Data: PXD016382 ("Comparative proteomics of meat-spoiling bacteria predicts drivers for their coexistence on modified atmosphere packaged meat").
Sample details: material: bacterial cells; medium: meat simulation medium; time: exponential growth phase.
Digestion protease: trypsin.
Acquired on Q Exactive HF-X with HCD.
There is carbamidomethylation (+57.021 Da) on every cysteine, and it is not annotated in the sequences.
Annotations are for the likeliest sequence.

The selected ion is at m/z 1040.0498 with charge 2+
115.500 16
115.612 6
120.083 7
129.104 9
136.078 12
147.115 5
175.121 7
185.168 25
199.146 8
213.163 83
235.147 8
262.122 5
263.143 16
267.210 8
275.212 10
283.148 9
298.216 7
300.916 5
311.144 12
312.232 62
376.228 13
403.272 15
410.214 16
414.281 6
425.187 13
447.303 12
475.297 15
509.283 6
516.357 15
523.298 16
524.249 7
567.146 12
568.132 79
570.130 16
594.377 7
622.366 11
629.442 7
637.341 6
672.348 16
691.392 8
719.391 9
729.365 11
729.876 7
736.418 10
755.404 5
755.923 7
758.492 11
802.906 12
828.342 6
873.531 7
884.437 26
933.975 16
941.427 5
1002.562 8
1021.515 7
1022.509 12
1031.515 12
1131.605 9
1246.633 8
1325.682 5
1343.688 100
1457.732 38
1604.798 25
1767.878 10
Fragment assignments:
* 147.115 = y1
* 275.212 = y2
* 403.272 = y3
* 516.357 = y4
* 629.442 = y5
* 758.492 = y6
* 1002.562 = y8
* 1131.605 = y9
* 1246.633 = y10
* 1343.688 = y11
* 672.348 = y11^2
* 1457.732 = y12
* 729.365 = y12^2
* 1604.798 = y13
* 802.906 = y13^2
* 1767.878 = y14
* 884.437 = y14^2
* 933.975 = y15^2
* 213.163 = b2
* 312.232 = b3
* 475.297 = b4
* 622.366 = b5
* 736.418 = b6
* 129.104 = y1-H2O
* 1325.682 = y11-H2O
* 719.391 = b6-NH3
* 185.168 = a2
* 447.303 = a4
* 594.377 = a5
* 235.147 = int. VY-CO
* 262.122 = int. FN
* 263.143 = int. VY
* 283.148 = int. YF-CO
* 311.144 = int. YF
* 376.228 = int. LVY
* 410.214 = int. VYF
* 425.187 = int. YFN
* 523.298 = int. LVYF
* 120.083 = immonium F
* 136.078 = immonium Y
Peptide candidates:
- VLVYFNPDEEDEIIQKK, 0.99
Mods: none
Calculated mass: 2078.0572 Da
Precursor mass error: +13.4 ppm
Bonds covered: 14 of 16
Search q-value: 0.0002
From protein: Tagatose 1,6-diphosphate aldolase (lacD, A0AAW9JLI2)
Protein positions: 130-146
Order taken from the database: V1-L2, E10-D11